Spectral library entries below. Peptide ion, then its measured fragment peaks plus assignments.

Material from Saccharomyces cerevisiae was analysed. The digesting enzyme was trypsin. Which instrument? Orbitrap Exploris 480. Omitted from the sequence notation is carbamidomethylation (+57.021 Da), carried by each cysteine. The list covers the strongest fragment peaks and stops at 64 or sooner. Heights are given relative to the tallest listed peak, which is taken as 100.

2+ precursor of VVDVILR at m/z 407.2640
> (108.704,2%)
> (110.072,2%)
> (120.081,9%)
> (125.096,2%)
> (129.102,9%)
> (130.086,3%)
> (133.587,2%)
> (134.805,2%)
> (136.076,18%)
> (137.122,2%)
> (147.113,4%)
> (171.149,55%) (a2)
> (171.167,4%)
> (173.129,2%)
> (175.120,12%) (y1)
> (187.107,3%) (int. VD-CO)
> (199.145,10%) (b2)
> (207.832,2%)
> (215.103,6%) (int. VD)
> (227.511,4%)
> (233.166,3%)
> (260.196,3%)
> (271.178,4%) (y2-NH3)
> (288.203,4%) (y2)
> (301.868,2%)
> (314.173,3%) (b3)
> (328.189,5%) (int. DVI)
> (353.509,2%)
> (379.222,2%)
> (384.262,3%) (y3-NH3)
> (401.289,8%) (y3)
> (500.354,23%) (y4)
> (615.382,100%) (y5)
> (628.380,2%)
> (714.451,24%) (y6)
Confidence: high

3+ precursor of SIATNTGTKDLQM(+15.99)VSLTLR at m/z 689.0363
> (101.071,5%) (immonium Q)
> (128.107,3%)
> (129.102,10%)
> (145.097,5%) (int. AT-CO)
> (155.082,3%) (int. AT-H2O)
> (171.077,3%)
> (173.094,8%) (int. AT)
> (173.128,100%) (a2)
> (175.119,10%) (y1)
> (198.088,4%) (int. TN-H2O)
> (201.123,47%) (b2)
> (216.098,9%) (int. TN)
> (272.160,12%) (b3)
> (373.211,3%) (b4)
> (389.251,7%) (y3)
> (418.258,3%)
> (473.265,4%) (y8-H2O^2)
> (502.338,9%) (y4)
> (589.368,32%) (y5)
> (616.332,4%)
> (628.372,4%) (y11-CH4SO^2)
> (660.378,12%) (y11^2)
> (679.862,14%)
> (707.410,6%) (y13-CH4SO^2)
> (710.897,4%) (y12^2)
> (730.393,4%) (y13-H2O^2)
> (739.405,16%) (y13^2)
> (757.931,8%) (y14-CH4SO^2)
> (771.476,12%) (y7-CH4SO)
> (773.476,4%)
> (780.928,4%) (y14-H2O^2)
> (789.372,5%)
> (789.927,17%) (y14^2)
> (805.949,3%)
> (806.435,5%)
> (814.955,11%) (y15-CH4SO^2)
> (835.471,15%) (y7)
> (837.945,5%) (y15-H2O^2)
> (838.439,7%) (y15-NH3^2)
> (846.950,17%) (y15^2)
> (856.971,4%)
> (865.477,13%) (y16-CH4SO^2)
> (883.479,4%)
> (888.469,4%) (y16-H2O^2)
> (888.966,6%) (y16-NH3^2)
> (891.995,6%)
> (892.486,8%)
> (897.476,14%) (y16^2)
> (899.529,10%) (y8-CH4SO)
> (900.993,26%) (y17-CH4SO^2)
> (923.991,9%) (y17-H2O^2)
> (932.993,30%) (y17^2)
> (963.528,9%) (y8)
> (973.559,5%)
> (1012.612,8%) (y9-CH4SO)
> (1060.592,5%)
> (1076.604,6%) (y9)
> (1127.642,12%) (y10-CH4SO)
> (1161.636,5%)
> (1191.641,13%) (y10)
> (1255.730,5%) (y11-CH4SO)
> (1319.732,4%) (y11)
> (1413.807,4%) (y13-CH4SO)
> (1477.800,4%) (y13)
Confidence: high